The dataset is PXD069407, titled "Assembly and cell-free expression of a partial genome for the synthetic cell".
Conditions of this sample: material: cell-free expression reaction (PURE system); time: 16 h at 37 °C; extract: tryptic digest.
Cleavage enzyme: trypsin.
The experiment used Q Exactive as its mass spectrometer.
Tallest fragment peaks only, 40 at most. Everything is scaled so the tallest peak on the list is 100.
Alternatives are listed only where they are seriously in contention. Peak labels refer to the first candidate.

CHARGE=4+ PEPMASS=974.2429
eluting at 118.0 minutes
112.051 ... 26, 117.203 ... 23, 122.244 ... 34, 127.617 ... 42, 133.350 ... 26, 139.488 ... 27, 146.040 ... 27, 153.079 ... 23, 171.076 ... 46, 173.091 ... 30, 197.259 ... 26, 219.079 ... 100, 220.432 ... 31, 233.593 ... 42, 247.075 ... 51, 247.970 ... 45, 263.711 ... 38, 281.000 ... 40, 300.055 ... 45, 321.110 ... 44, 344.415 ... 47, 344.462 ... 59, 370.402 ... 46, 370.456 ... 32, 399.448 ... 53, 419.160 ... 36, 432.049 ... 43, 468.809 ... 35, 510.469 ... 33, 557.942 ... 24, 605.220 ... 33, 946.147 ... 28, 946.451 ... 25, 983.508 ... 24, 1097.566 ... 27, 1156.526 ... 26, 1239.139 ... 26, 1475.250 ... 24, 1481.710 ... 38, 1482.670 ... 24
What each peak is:
219.079,a2
247.075,b2
419.160,b4
605.220,b6
983.508,y27+++
1156.526,y10
1239.139,y22++
1481.710,y13
Possible peptides:
1. DMATGEIEVLASSLTIINRADVLPLDSNHVNTEEAR - 0.60
Measured neutral mass: 3892.942 Da